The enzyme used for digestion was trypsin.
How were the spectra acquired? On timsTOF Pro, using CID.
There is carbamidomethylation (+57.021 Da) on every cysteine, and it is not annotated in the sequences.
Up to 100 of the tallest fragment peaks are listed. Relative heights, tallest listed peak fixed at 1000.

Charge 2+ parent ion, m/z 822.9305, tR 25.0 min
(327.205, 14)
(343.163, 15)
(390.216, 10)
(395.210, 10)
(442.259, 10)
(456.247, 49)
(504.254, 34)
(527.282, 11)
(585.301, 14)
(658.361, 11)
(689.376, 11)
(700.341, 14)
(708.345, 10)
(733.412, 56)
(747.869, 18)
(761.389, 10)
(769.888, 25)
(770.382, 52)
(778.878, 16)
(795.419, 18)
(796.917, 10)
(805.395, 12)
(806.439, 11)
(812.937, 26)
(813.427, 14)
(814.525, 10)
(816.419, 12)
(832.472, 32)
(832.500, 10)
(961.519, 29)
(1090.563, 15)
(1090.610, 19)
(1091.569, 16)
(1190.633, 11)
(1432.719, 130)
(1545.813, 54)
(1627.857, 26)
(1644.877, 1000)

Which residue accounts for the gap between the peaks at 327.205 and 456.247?
Observed 129.042, residue mass 129.043, matched to glutamate (E).

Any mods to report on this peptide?
No, nothing to report.

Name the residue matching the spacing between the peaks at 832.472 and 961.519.
Gap: 129.047 | Match: glutamate (E) | Residue mass: 129.043

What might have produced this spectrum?
VINEVEEVTKNNTR
Conf.: confident, 99%
Could also be: none

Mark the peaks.
327.205 -> b3 | 343.163 -> internal NEV | 390.216 -> y3 | 456.247 -> b4 | 504.254 -> y4 | 708.345 -> y12-NH3(2+) | 733.412 -> y6 | 832.472 -> y7 | 961.519 -> y8 | 1090.563 -> y9 | 1091.569 -> y9 M+1 | 1432.719 -> y12 | 1545.813 -> y13 | 1644.877 -> p